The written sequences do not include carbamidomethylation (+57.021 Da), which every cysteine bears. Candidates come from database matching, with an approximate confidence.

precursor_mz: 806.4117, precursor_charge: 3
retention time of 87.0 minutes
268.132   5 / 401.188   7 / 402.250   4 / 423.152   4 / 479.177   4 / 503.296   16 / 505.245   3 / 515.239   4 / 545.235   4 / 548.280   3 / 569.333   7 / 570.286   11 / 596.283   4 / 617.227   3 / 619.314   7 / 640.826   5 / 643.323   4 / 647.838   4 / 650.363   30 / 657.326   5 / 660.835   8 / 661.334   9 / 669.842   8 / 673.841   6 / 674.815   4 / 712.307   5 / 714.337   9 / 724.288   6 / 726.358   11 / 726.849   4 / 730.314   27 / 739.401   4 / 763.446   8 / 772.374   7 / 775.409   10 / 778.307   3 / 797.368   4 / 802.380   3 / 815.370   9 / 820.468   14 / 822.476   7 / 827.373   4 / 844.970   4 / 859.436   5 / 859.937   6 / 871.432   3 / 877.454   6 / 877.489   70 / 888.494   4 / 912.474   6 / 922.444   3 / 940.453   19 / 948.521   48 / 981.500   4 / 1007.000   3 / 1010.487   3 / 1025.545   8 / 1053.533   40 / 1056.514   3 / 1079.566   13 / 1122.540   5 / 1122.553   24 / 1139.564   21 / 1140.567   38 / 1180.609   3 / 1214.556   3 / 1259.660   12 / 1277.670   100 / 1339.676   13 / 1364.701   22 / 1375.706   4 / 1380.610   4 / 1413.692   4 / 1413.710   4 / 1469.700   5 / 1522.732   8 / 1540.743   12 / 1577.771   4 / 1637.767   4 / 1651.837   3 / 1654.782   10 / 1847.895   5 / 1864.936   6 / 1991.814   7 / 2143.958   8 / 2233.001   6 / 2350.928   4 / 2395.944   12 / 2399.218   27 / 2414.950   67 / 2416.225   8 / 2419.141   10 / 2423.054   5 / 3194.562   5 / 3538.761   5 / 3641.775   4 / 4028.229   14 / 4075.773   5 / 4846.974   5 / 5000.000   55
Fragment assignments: [(402.250, "y3"), (503.296, "y4"), (650.363, "y5"), (763.446, "y6"), (820.468, "y7"), (877.489, "y8"), (948.521, "y9"), (1079.566, "y10"), (1180.609, "y11"), (1277.670, "y12"), (1364.701, "y13"), (739.401, "y14(2+)"), (617.227, "b5"), (730.314, "b6"), (827.373, "b7"), (940.453, "b8"), (1053.533, "b9"), (1140.567, "b10"), (619.314, "b11(2+)"), (669.842, "b12(2+)"), (1469.700, "b13"), (1540.743, "b14"), (1654.782, "b16"), (1259.660, "y12-18"), (673.841, "y13-18(2+)"), (712.307, "b6-18"), (922.444, "b8-18"), (1122.553, "b10-18"), (660.835, "b12-18(2+)"), (661.334, "b12-17(2+)"), (726.358, "b13-18(2+)"), (726.849, "b13-17(2+)"), (1522.732, "b14-18"), (1637.767, "b16-17"), (1056.514, "b20-17(2+)"), (1025.545, "a9"), (401.188, "internal PTMA")]
Leading candidate: NYDHSLPLLSPTMAGGLFTINR
Confidence: 0.99
Not ruled out: n/a
PTMs: none | Formula: C108H169N29O32S | Calculated mass: 2416.2209 Da | Bonds covered: 15 of 21 | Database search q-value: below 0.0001

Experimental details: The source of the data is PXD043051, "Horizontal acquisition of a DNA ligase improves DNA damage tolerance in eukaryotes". The sample was prepared from Adineta vaga. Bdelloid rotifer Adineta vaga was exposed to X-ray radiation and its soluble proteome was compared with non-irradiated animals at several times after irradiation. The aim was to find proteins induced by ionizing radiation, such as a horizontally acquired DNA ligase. Conditions of this sample: material: whole animal soluble protein extract. Digestion of the proteins employed trypsin. Spectra were acquired on timsTOF Pro.